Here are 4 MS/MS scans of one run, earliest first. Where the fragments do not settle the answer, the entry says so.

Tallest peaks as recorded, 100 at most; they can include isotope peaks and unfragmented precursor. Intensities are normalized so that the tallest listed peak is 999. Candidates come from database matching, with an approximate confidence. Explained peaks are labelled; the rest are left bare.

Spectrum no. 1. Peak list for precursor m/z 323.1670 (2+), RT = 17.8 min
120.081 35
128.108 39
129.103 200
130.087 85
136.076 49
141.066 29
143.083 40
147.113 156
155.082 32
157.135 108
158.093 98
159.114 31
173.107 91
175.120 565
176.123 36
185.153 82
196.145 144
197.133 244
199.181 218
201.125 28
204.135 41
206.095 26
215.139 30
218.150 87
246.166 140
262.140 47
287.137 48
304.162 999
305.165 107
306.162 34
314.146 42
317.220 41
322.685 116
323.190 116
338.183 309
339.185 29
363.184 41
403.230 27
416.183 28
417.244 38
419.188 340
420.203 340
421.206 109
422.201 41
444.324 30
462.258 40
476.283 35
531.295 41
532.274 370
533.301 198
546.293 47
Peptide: unassigned

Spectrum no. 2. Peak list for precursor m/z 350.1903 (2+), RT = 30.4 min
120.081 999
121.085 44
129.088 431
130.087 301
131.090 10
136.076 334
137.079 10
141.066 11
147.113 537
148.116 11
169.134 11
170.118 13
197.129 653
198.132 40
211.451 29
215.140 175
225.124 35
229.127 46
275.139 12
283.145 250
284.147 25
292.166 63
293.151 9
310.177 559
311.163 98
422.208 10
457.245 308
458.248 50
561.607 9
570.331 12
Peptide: unassigned

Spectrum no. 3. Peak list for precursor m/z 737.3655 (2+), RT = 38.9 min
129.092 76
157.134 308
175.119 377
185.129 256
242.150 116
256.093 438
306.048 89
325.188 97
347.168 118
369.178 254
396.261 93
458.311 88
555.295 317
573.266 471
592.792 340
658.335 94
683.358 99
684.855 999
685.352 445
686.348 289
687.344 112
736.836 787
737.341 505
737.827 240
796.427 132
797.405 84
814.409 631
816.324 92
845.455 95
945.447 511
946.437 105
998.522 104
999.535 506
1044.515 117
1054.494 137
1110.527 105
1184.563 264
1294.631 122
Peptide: unassigned

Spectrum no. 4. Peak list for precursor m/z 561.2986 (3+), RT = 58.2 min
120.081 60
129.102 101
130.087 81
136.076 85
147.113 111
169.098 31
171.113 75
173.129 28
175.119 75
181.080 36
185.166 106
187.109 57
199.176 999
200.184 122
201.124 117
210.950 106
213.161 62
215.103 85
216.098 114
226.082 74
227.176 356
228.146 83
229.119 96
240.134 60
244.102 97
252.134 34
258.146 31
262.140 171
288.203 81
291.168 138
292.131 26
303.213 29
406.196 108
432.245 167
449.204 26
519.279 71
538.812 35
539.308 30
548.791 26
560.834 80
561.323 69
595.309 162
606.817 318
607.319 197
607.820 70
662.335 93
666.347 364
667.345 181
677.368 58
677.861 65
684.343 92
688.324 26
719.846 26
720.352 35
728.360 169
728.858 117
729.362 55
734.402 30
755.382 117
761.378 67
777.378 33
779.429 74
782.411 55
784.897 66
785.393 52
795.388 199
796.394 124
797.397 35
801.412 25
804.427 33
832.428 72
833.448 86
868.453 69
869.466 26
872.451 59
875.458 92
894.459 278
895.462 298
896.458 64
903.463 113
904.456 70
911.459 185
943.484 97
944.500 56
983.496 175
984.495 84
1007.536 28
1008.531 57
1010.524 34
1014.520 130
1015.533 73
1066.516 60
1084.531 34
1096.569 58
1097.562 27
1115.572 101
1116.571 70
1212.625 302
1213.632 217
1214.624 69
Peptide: no reliable match
Several fragments fit a peptide of similar m/z: LLVEFIDGSK (2+), giving 147.113 [y1], 227.176 [b2], 291.168 [y3], 406.196 [y4], 519.279 [y5], 666.347 [y6], 795.388 [y7], 894.459 [y8], 1007.536 [y9]

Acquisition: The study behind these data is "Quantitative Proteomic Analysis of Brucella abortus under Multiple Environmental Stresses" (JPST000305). The sample under study is from Brucella abortus. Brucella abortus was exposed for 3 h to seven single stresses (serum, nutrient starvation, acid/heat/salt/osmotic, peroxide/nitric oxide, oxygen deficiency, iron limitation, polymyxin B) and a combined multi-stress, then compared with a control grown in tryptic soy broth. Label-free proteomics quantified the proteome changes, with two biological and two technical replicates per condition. Cells were washed, sonicated in lysis buffer, then proteins were reduced, alkylated and trypsin-digested in solution. Nano-LC C18, 195 min gradient, Q Exactive HF, data-dependent top-15 HCD, label-free quantification with Proteome Discoverer/SEQUEST. Experimental condition: strain: 104-M; material: cells. The proteins had been digested by trypsin.